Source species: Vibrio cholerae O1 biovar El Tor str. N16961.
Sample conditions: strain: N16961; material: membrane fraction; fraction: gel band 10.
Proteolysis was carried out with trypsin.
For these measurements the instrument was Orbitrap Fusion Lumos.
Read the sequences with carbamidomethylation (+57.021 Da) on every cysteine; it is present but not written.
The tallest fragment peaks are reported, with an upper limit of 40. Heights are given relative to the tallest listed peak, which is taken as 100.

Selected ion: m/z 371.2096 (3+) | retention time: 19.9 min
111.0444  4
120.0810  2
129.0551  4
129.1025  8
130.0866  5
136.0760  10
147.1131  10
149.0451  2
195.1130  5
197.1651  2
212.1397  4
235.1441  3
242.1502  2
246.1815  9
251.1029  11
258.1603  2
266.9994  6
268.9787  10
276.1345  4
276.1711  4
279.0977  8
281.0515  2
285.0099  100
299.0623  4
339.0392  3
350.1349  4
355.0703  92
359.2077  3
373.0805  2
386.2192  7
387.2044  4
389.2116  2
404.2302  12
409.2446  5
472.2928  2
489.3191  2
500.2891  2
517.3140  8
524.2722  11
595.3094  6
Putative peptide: KFQLADYVK - near certain
Mods: none
Calculated monoisotopic mass: 1110.6073 Da
Bonds covered: 7 of 8
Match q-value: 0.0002
Protein: 16 kDa heat shock protein A (VC_0018, Q9KVX0)
Stretches of unproven order: K1-F2
Matched peaks: 147.1131 -> y1+; 246.1815 -> y2+; 409.2446 -> y3+; 524.2722 -> y4+; 595.3094 -> y5+; 276.1711 -> b2+; 404.2302 -> b3+; 517.3140 -> b4+; 129.1025 -> y1-H2O+; 130.0866 -> y1-NH3+; 258.1603 -> b2-H2O+; 386.2192 -> b3-H2O+; 387.2044 -> b3-NH3+; 500.2891 -> b4-NH3+; 489.3191 -> a4+; 350.1349 -> int(ADY); 120.0810 -> imm. F; 136.0760 -> imm. Y